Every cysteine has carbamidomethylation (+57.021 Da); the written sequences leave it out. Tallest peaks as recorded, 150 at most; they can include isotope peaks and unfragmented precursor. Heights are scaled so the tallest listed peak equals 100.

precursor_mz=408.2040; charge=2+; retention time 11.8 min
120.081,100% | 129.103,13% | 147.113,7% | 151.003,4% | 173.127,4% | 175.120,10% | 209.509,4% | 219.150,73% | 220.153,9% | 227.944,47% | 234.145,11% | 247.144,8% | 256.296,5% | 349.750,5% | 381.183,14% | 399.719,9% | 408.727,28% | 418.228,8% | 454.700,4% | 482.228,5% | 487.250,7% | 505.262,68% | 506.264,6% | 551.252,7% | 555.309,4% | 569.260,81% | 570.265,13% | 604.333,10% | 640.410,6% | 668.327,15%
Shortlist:
1. FVSTM(+15.99)SK [confident, 99%]
Chemical formula: C35H58N8O12S | Calculated monoisotopic mass: 814.3895 Da | Backbone bonds with an ion: 6 of 6 | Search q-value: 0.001 | Neutral mass: 814.393 Da
Assignments:
147.113  y1 +K
234.145  y2 +S
381.183  y3 +M(+15.99)
482.228  y4 +T
569.260  y5 +S
668.327  y6 +V
247.144  b2 +FV
129.103  y1-18
418.228  y4-64
505.262  y5-64
551.252  y5-18
604.333  y6-64
219.150  a2
120.081  imm F
220.153  a2 13C
506.264  y5-64 13C
570.265  y5 13C

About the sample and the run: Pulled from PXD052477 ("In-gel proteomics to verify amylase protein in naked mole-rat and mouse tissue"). The study's record names Mus musculus and Heterocephalus glaber. Conditions of this sample: extract: in-gel tryptic digest. The protease here was trypsin. The mass spectrometer used was Orbitrap Exploris 480, with HCD as the fragmentation method.